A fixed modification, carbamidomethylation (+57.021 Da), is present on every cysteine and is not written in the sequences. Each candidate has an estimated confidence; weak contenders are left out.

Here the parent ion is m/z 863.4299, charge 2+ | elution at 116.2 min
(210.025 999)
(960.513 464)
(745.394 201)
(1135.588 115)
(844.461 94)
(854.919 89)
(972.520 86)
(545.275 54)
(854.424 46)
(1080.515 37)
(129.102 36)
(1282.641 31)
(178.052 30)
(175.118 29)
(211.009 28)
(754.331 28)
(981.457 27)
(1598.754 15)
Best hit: KGEEFYQVSLGGNAAR (90%)
Mods: none
Formula: C75H116N22O25
Precursor mass error: -1.7 ppm
Bonds covered: 7 of 15
Observed mass: 1724.845 Da
Residues whose order the peaks leave open: K1-E4, S9-L10, G11-A15
Peak assignments:
175.118 y1
545.275 y6
745.394 y8
754.331 b6
844.461 y9
854.424 precursor-H2O++
854.919 precursor-NH3++
972.520 y10
981.457 b8
1135.588 y11
1282.641 y12

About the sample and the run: The sample was obtained from Pseudomonas putida KT2440. Cells grown in M9 glucose + casamino acids to mid-log (OD580 ~1.0); whole-cell proteome trypsin digested; label-free LC-MS/MS on Agilent 1200 nanoLC with LTQ Orbitrap XL; MaxQuant/Perseus quantification. Experimental condition: strain: PaW85 (KT2440 isogenic); material: whole cells; genotype: truA deletion; medium: M9 glucose + casamino acids; time: mid-log phase. Proteolysis: trypsin. The instrument in this experiment was LTQ Orbitrap XL.